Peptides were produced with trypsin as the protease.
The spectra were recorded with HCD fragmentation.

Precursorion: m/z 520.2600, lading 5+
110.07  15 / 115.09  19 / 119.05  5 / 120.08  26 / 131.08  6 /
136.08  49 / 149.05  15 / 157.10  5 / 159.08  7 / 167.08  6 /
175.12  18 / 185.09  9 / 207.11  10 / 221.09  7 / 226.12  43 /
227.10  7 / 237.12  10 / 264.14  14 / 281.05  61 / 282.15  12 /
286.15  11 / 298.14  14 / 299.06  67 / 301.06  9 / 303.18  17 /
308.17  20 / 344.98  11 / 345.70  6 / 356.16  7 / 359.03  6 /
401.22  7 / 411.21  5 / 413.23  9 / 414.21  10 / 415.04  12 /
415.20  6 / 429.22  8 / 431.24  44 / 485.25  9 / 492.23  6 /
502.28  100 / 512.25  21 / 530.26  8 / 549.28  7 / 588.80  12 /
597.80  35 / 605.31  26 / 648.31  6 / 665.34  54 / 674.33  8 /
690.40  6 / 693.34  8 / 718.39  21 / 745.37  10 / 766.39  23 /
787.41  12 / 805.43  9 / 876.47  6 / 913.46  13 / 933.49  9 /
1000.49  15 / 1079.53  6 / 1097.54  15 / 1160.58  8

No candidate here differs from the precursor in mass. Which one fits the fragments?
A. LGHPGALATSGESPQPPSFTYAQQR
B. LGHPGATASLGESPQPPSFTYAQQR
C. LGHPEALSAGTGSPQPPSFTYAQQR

Choice C (LGHPEALSAGTGSPQPPSFTYAQQR).

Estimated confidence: fairly confident
Annotation:
imm(H)	110.07
imm(F)	120.08
SA-CO internal	131.08
imm(Y)	136.08
SP-CO internal	157.10
SA internal	159.08
SP-H2O internal	167.08
y1+	175.12
SP internal	185.09
PQ internal	226.12
PE internal	227.10
PPS-H2O internal	264.14
PPS internal	282.15
y2-NH3+	286.15
PEA internal	298.14
y2+	303.18
b3+	308.17
y3-H2O+	413.23
y3-NH3+	414.21
PPSF internal	429.22
y3+	431.24
y4-NH3+	485.25
y4+	502.28
PPSFT internal	530.26
y9++	549.28
y10-H2O++	588.80
y10++	597.80
b6+	605.31
y5-NH3+	648.31
y5+	665.34
a7+	690.40
b7+	718.39
y13-NH3++	745.37
y6+	766.39
b8-H2O+	787.41
b8+	805.43
b9+	876.47
y7+	913.46
b10+	933.49
y8+	1000.49
y9-H2O+	1079.53
y9+	1097.54
b13-H2O+	1160.58